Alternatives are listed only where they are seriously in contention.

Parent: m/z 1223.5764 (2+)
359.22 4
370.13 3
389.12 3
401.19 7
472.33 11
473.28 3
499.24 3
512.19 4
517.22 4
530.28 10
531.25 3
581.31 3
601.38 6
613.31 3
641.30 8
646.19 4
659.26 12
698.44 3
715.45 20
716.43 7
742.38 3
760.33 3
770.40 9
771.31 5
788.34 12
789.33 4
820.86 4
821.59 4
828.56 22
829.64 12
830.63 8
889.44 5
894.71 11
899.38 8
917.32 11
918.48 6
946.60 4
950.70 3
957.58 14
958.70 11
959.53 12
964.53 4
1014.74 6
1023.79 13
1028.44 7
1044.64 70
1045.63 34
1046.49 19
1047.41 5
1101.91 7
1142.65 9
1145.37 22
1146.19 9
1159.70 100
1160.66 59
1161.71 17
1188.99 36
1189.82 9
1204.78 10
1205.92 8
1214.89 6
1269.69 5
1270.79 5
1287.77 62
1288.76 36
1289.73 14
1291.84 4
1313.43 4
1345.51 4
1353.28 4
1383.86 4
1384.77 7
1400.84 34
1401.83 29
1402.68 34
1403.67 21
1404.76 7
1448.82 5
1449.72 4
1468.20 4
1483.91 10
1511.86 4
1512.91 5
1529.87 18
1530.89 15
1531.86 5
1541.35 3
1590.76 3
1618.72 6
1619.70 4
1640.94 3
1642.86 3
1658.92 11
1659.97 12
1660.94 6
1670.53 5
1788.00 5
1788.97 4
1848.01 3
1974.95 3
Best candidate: (+27.99)-ESGVEEEEELKDSEINEILAR
Confidence: 0.85
Alternative assignments: ES(+27.99)GVEEEEELKDSEINEILAR 0.05
Intensity explained: 76%; Backbone bonds with an ion: 16 of 20; From protein: Transcription regulatory protein SNF2 (SNF2, P22082); Order not fixed by the main ion series: S2-V4, L19-R21
What each peak is for the leading candidate: y3+ = 359.22 | y4+ = 472.33 | y5+ = 601.38 | y6+ = 715.45 | y7+ = 828.56 | y8+ = 957.58 | y9+ = 1044.64 | y10+ = 1159.70 | y11+ = 1287.77 | y12+ = 1400.84 | y13+ = 1529.87 | y14+ = 1658.92 | y15+ = 1788.00 | y15++ = 894.71 | y17++ = 1023.79 | y20++ = 1145.37 | b4+ = 401.19 | b5+ = 530.28 | b6+ = 659.26 | b7+ = 788.34 | b8+ = 917.32 | b9+ = 1046.49 | b12+ = 1402.68 | b14+ = 1618.72 | b17+ = 1974.95 | y6-NH3+ = 698.44 | y10-NH3+ = 1142.65 | y12-NH3+ = 1383.86 | y13-H2O+ = 1511.86 | y13-NH3+ = 1512.91 | y14-H2O+ = 1640.94 | b5-H2O+ = 512.19 | b6-H2O+ = 641.30 | b7-H2O+ = 770.40 | b8-H2O+ = 899.38 | b9-H2O+ = 1028.44 | b12-H2O+ = 1384.77 | a7+ = 760.33 | a8+ = 889.44 | a14+ = 1590.76 | y4+ M+1 = 473.28 | b5+ M+1 = 531.25 | y6+ M+1 = 716.43 | b7+ M+1 = 789.33 | y7+ M+1 = 829.64 | b8+ M+1 = 918.48 | y8+ M+1 = 958.70 | y9+ M+1 = 1045.63 | b9+ M+1 = 1047.41 | y10+ M+1 = 1160.66 | y11+ M+1 = 1288.76 | y12+ M+1 = 1401.83 | b12+ M+1 = 1403.67 | y13+ M+1 = 1530.89 | b14+ M+1 = 1619.70 | y14+ M+1 = 1659.97 | y15+ M+1 = 1788.97

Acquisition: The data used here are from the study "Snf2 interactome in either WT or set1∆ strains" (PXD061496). The biological material was derived from Saccharomyces cerevisiae. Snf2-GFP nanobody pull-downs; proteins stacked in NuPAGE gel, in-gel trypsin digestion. The sample: material: Snf2-GFP affinity purification; extract: GFP nanobody pull-down, in-gel trypsin digest. Protease: trypsin. Instrument used: Orbitrap Fusion. Fragment m/z values are accurate only to about 0.5.